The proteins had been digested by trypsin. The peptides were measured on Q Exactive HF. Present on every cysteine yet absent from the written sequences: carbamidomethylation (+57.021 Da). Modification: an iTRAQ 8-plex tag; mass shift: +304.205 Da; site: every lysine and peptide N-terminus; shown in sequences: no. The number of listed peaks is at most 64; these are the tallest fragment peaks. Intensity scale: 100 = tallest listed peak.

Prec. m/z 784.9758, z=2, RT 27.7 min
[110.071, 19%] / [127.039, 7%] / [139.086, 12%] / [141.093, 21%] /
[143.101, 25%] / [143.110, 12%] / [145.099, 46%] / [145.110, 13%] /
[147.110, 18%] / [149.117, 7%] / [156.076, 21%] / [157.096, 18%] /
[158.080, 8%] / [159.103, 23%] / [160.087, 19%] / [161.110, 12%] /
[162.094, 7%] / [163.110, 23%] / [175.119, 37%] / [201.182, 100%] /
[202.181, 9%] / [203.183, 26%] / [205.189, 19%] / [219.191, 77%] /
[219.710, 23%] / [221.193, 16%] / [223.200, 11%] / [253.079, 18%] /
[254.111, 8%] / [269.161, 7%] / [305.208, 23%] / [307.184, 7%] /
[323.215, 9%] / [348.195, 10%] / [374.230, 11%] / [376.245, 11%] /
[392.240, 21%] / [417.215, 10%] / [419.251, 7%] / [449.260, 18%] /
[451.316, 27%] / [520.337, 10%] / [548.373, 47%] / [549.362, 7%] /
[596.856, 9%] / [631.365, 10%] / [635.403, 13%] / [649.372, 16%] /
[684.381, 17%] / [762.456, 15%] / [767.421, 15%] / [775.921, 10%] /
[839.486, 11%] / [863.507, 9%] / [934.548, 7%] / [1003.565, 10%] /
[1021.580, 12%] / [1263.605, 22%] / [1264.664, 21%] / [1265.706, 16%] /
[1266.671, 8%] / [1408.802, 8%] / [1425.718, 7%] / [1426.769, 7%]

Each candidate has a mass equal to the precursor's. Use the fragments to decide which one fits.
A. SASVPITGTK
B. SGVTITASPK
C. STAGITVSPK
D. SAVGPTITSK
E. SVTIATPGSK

SGVTITASPK, listed as B. The b and y ions that match come to 3 for A, 10 for B, 6 for C, 2 for D and 2 for E.

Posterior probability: 99%
Peak identities:
y1	451.316
y2	548.373
y3	635.403
b1	392.240
b2	449.260
b4	649.372
b5	762.456
b6	863.507
b7	934.548
b8	1021.580
b4-H2O	631.365
b8-H2O	1003.565
a3	520.337
whole tag	305.208